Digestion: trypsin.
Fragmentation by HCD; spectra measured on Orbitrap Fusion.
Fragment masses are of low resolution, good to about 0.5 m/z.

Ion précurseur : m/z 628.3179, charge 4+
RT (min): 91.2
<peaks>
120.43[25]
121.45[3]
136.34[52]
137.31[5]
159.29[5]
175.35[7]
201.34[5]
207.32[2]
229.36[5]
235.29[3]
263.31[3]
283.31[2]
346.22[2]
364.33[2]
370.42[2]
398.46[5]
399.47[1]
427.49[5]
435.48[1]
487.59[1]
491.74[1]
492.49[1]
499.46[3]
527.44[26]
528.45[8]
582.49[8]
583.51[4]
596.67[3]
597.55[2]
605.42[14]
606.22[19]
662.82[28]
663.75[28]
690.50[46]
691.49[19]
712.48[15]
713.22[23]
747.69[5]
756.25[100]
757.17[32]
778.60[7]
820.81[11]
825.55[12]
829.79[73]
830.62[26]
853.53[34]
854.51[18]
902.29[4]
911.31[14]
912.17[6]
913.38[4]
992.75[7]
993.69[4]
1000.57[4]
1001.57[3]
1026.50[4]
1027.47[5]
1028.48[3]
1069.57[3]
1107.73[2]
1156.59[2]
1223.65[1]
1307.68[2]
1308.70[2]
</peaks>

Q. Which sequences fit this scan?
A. RQIEYYFSVDNLERDFFLR [99%]

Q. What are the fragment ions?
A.
136.34: imm(Y)
175.35: y1
370.42: a3
398.46: b3
399.47: b3 iso1
499.46: a4
527.44: b4
528.45: b4 iso1
582.49: y4
583.51: y4 iso1
605.42: y9(2+)
662.82: y10(2+)
690.50: b5
691.49: b5 iso1
712.48: y11(2+)
756.25: y12(2+)
820.81: b13-18(2+) or y13-18(2+)
825.55: a6
829.79: y13(2+) or b13(2+)
853.53: b6 or y6
911.31: y14(2+)
992.75: y15(2+)
1000.57: b7
1001.57: b7 iso1
1069.57: b8-18

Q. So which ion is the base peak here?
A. Ion y12(2+) is the peak at m/z 756.25: the last 12 residues (SVDNLERDFFLR), charge 2+.

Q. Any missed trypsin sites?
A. Missed cleavage count: 2; located after R1 and R14.